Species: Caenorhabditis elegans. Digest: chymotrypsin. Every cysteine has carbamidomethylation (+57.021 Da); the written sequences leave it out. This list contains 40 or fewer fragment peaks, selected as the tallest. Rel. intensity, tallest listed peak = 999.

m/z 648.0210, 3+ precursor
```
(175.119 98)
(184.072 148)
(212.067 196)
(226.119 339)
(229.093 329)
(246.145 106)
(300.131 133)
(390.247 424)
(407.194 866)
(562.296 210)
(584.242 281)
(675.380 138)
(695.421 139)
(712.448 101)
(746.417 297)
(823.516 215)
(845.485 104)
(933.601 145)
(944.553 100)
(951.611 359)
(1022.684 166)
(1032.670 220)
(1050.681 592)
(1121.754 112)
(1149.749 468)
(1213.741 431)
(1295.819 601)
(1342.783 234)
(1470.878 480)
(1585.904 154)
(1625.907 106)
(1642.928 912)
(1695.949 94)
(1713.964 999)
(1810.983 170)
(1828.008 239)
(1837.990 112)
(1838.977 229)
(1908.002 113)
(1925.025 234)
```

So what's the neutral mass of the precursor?
Take the m/z, subtract 1.00728, multiply what remains by 3, and you get 1941.041 Da.

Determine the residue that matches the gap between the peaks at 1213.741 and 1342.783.
The spacing comes out at 129.042. That corresponds to glutamate (E), residue mass 129.043.

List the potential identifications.
  NNAGDKEIRVVAIGDKSR | very strong

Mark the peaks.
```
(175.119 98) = y1
(184.072 148) = ?
(212.067 196) = b2-NH3
(226.119 339) = ?
(229.093 329) = b2
(246.145 106) = ?
(300.131 133) = b3
(390.247 424) = y3
(407.194 866) = ?
(562.296 210) = y5
(584.242 281) = ?
(675.380 138) = y6
(695.421 139) = ?
(712.448 101) = ?
(746.417 297) = y7
(823.516 215) = ?
(845.485 104) = y8
(933.601 145) = ?
(944.553 100) = y9
(951.611 359) = ?
(1022.684 166) = ?
(1032.670 220) = ?
(1050.681 592) = ?
(1121.754 112) = ?
(1149.749 468) = ?
(1213.741 431) = y11
(1295.819 601) = ?
(1342.783 234) = y12
(1470.878 480) = y13
(1585.904 154) = y14
(1625.907 106) = y15-NH3
(1642.928 912) = y15
(1695.949 94) = y16-H2O
(1713.964 999) = y16
(1810.983 170) = y17-NH3
(1828.008 239) = y17
(1837.990 112) = ?
(1838.977 229) = ?
(1908.002 113) = ?
(1925.025 234) = ?
```

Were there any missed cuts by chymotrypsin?
No site was missed.